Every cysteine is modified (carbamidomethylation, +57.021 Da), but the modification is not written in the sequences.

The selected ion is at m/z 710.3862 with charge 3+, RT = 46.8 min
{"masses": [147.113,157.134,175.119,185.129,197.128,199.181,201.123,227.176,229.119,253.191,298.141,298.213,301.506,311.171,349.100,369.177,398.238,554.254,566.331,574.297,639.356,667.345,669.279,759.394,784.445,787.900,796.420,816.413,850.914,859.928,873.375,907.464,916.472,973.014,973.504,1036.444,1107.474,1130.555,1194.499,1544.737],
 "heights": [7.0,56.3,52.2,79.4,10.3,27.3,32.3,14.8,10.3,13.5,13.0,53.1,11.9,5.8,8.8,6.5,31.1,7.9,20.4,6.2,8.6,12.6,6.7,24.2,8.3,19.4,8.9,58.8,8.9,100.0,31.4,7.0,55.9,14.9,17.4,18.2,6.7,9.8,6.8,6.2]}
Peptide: AIILSGGPSSVYAEGAPRLDR, 99%
PTMs: none; Share of listed intensity explained: 73%; Bond coverage: 10 of 20; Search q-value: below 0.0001; Source protein: GMP synthase [glutamine-hydrolyzing] (guaA, A0ABY6IA81); Residues: 55-75; Protein's organism: Streptomyces peucetius; Measured neutral mass: 2128.137 Da; Order not fixed by the main ion series: A1-I2, P8-S9, S10-V11, Y12-E14, G15-D20
Identified fragments: 157.134 (a2); 175.119 (y1); 185.129 (b2); 199.181 (int II-CO); 201.123 (int LS); 227.176 (int II); 229.119 (int LD); 298.213 (b3); 574.297 (y10++); 639.356 (y5-NH3); 667.345 (y12++); 759.394 (y14++); 784.445 (y7); 787.900 (y15++); 816.413 (y16++); 850.914 (y17-H2O++); 859.928 (y17++); 907.464 (y18-H2O++); 916.472 (y18++); 973.014 (y19++); 1130.555 (y10-NH3)

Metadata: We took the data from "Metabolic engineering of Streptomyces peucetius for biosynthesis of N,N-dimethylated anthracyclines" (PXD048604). Sample source (organism): Streptomyces peucetius subsp. caesius. The protein sample was treated with trypsin for digestion. Mass spectrometer Q Exactive HF, fragmentation HCD.